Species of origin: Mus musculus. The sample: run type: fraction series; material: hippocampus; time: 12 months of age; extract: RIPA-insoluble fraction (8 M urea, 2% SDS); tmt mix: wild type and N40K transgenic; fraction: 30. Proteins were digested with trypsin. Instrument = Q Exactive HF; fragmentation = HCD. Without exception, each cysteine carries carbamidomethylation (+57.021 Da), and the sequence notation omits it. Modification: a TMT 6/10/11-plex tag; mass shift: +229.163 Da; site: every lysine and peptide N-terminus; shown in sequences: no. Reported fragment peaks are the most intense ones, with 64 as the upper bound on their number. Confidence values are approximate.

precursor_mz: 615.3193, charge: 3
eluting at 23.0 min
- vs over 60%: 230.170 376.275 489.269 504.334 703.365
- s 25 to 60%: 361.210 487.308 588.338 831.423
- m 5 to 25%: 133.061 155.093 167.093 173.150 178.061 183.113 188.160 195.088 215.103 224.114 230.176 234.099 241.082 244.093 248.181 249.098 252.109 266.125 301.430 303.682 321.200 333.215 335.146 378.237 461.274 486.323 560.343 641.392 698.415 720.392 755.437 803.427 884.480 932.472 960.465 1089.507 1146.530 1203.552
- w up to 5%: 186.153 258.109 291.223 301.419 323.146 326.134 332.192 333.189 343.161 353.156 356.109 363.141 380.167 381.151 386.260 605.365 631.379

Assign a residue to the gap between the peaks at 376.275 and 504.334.
The distance between the peaks is 128.059, which fits the residue mass of glutamine (Q), 128.059.

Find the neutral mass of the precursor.
The neutral mass is 1842.936 Da, from (m/z − 1.00728) × 3.

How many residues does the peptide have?
12 amino acid residues.

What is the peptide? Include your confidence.
MQVDQEEGGHQK
Estimated probability: 99%

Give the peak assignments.
y1+	376.275
y2+	504.334
y3+	641.392
y3++	321.200
y4+	698.415
y5+	755.437
y6+	884.480
b1+	361.210
b2+	489.269
b3+	588.338
b4+	703.365
b5+	831.423
b6+	960.465
b7+	1089.507
b8+	1146.530
b9+	1203.552
y2-H2O+	486.323
y2-NH3+	487.308
a1+	333.215
a2+	461.274
a3+	560.343
a5+	803.427
a6+	932.472
internal GH-CO	167.093
internal GH	195.088
internal VD	215.103
internal DQ	244.093
internal GGH	252.109
internal QE	258.109
internal HQ	266.125
internal GHQ	323.146
internal QVD	343.161
internal GGHQ	380.167
internal EGGH	381.151
tag ion	230.170